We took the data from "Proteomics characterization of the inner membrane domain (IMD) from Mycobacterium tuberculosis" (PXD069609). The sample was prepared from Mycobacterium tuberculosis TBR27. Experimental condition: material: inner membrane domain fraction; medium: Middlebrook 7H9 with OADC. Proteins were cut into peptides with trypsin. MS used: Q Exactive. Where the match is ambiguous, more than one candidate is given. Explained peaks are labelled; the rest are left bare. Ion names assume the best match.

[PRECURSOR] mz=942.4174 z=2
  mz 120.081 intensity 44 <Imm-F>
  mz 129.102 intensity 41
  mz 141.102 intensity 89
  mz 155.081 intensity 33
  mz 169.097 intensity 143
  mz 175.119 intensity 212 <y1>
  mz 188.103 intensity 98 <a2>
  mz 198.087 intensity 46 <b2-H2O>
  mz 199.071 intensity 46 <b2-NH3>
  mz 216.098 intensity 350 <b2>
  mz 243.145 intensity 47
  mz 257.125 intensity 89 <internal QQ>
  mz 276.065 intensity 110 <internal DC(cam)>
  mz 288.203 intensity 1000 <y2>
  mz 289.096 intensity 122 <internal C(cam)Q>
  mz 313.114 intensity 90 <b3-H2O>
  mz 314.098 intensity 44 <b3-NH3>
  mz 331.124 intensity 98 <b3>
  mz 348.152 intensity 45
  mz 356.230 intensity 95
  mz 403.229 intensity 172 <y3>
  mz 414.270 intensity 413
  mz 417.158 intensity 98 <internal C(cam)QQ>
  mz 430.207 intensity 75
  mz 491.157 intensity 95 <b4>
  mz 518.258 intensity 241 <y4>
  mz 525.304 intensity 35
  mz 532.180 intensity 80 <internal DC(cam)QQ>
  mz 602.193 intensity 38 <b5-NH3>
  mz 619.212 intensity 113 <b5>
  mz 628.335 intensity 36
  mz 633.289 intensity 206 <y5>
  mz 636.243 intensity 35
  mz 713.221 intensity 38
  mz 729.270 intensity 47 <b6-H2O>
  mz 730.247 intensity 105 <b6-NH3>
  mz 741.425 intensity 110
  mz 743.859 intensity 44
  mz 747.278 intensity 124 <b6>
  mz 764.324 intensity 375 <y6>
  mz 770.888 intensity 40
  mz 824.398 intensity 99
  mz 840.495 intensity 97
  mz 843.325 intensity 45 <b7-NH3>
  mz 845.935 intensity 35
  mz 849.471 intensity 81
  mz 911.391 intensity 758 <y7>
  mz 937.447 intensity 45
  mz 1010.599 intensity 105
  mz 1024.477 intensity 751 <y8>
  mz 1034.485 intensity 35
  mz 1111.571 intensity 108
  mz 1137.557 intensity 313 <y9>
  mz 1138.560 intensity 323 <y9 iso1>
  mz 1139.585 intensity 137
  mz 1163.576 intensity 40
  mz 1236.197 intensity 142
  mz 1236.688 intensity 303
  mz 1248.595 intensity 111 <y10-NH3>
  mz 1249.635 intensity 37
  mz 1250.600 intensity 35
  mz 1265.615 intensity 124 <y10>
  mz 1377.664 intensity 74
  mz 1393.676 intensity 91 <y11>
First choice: NTDC(cam)QQILFMDDDIR
Match probability: 0.99
Other possibilities: nothing close
Modifications: carbamidomethylation on C4
Elemental formula: C77H122N22O29S2
Calculated mass: 1882.8189 Da
Precursor error: +0.7 ppm
Share of listed intensity explained: 71%
Bond coverage: 13 of 14
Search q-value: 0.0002
Protein match: Galactofuranosyltransferase GlfT2 (glfT2, O53585)
Location: 246-260
Taxon: Mycobacterium tuberculosis
Precursor neutral mass: 1882.820 Da